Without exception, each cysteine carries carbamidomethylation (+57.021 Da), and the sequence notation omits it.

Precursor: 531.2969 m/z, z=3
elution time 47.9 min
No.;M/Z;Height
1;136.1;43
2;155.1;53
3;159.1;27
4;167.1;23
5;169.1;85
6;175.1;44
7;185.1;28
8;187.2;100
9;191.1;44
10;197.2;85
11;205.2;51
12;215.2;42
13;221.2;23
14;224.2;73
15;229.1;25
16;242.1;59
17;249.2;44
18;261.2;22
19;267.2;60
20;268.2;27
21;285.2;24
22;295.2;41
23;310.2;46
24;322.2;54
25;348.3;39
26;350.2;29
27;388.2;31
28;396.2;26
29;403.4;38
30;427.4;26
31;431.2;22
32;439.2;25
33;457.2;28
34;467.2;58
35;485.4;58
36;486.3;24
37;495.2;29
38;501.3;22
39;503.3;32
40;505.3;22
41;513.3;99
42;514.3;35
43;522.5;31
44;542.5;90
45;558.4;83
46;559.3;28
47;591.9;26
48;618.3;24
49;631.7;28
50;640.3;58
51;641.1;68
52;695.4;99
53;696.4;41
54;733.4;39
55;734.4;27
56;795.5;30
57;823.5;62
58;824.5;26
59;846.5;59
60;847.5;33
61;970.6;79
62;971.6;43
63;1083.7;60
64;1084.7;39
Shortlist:
1. GPSAPVLFQHGLVNR: secure
Modifications: none | Chemical formula: C72H114N22O19 | Monoisotopic mass: 1590.8631 Da | Mass error: +3.6 ppm | Matched intensity: 39% | Backbone bonds with an ion: 12 of 14 | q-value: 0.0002
Peak labels: 175.1 -> y1 | 388.2 -> y3 | 501.3 -> y4 | 558.4 -> y5 | 695.4 -> y6 | 823.5 -> y7 | 970.6 -> y8 | 1083.7 -> y9 | 542.5 -> y9²⁺ | 591.9 -> y10²⁺ | 640.3 -> y11²⁺ | 427.4 -> y11³⁺ | 155.1 -> b2 | 242.1 -> b3 | 224.2 -> b3-H2O | 295.2 -> b4-H2O | 285.2 -> a4 | 559.3 -> y5 13C | 696.4 -> y6 13C | 824.5 -> y7 13C | 971.6 -> y8 13C | 1084.7 -> y9 13C

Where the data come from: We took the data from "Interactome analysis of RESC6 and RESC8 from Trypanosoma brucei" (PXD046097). Taxonomy: Trypanosoma brucei. Sample details: strain: procyclic form 29-13; material: mitochondrial extract; extract: streptavidin pulldown of biotinylated proteins; genotype: RESC6-TurboID, RESC14 RNAi. The sample was digested using trypsin. Spectra were recorded on Orbitrap Fusion Lumos using HCD fragmentation. The fragment scans are low resolution (about ±0.5 m/z).